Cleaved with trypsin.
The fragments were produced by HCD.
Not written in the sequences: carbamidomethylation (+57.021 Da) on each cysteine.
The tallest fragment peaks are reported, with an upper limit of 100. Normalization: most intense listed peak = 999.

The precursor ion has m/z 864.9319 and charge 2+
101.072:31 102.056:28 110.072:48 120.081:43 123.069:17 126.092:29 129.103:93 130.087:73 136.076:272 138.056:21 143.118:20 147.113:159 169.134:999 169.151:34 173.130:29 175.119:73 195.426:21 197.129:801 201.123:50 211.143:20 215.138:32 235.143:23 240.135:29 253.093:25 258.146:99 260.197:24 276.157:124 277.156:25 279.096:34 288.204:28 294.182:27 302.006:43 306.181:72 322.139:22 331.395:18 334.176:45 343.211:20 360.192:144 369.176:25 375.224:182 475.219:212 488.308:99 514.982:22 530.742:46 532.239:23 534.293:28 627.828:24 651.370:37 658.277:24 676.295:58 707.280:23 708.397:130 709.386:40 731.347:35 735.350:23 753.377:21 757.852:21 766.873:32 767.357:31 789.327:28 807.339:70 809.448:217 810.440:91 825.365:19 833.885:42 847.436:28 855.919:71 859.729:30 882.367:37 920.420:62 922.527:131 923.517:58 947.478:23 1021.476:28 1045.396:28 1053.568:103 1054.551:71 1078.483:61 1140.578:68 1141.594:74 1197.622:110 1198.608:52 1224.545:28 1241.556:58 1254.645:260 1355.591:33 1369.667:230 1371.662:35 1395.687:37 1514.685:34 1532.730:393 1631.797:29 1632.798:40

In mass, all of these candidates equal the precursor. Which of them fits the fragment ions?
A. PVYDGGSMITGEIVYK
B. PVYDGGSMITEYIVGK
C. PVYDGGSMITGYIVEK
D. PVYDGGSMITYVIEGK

Candidate C, PVYDGGSMITGYIVEK. Matches (b and y ions) = 23 for A, 21 for B, 26 for C and 21 for D.

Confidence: 99%
Peak annotations: E immonium 102.06 | y_1-H2O 129.10 | y_1-NH3 130.09 | Y immonium 136.08 | y_1 147.11 | a_2 169.13 | b_2 197.13 | internal IT 215.14 | y_2-H2O 258.15 | y_2 276.16 | internal YI 277.16 | internal YD 279.10 | internal TGY 322.14 | internal GYI 334.18 | b_3 360.19 | y_3 375.22 | b_4 475.22 | y_4 488.31 | b_5 532.24 | y_12²⁺ 627.83 | y_5 651.37 | b_7-H2O 658.28 | b_7 676.30 | y_6 708.40 | y_14²⁺ 766.87 | b_8-H2O 789.33 | b_8 807.34 | y_7 809.45 | precursor-H2O²⁺ 855.92 | b_9 920.42 | y_8 922.53 | b_10 1021.48 | y_9 1053.57 | b_11 1078.48 | y_11 1197.62 | b_12 1241.56 | y_12 1254.65 | y_13 1369.67 | y_14 1532.73 | y_15 1631.80 | y_15 isotope 1632.80